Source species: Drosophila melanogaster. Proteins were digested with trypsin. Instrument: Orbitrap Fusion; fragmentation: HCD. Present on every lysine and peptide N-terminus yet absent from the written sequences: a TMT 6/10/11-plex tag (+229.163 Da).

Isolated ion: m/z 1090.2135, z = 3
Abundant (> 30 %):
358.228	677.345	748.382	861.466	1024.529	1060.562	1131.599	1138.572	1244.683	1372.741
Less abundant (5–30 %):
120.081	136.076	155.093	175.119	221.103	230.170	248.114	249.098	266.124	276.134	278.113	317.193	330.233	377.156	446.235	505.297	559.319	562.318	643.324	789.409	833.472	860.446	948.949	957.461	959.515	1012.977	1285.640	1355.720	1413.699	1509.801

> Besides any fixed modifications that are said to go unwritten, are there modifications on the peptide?
No, none to report.

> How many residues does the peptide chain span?
A total of 27 residues.

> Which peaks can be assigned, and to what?
* 175.119 = y1
* 317.193 = y3
* 446.235 = y4
* 559.319 = y5
* 789.409 = y7
* 860.446 = y8
* 959.515 = y9
* 1060.562 = y10
* 1131.599 = y11
* 1244.683 = y12
* 1372.741 = y13
* 1509.801 = y14
* 358.228 = b1
* 505.297 = b2
* 562.318 = b3
* 677.345 = b4
* 748.382 = b5
* 861.466 = b6
* 1024.529 = b7
* 1138.572 = b8
* 1285.640 = b9
* 1413.699 = b10
* 948.949 = b14^2
* 1012.977 = b15^2
* 1355.720 = y13-NH3
* 330.233 = a1
* 833.472 = a6
* 266.124 = internal QH
* 276.134 = internal FQ
* 278.113 = internal YN
* 120.081 = F immonium
* 136.076 = Y immonium
* 230.170 = whole tag

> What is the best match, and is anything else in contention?
QFGDAIYNFQSMQHQIATVATEIEAAR (99%)

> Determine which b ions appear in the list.
b1, b2, b3, b4, b5, b6, b7, b8, b9, b10, b14 and b15.

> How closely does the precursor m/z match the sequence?
Against the calculated m/z of 1090.2135, the error is 0.0 ppm.

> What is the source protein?
Short/branched chain specific acyl-CoA dehydrogenase, mitochondrial (CG3902, Q95U46), residues 301 to 327 (shared; other genes: 1).

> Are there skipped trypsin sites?
No missed sites.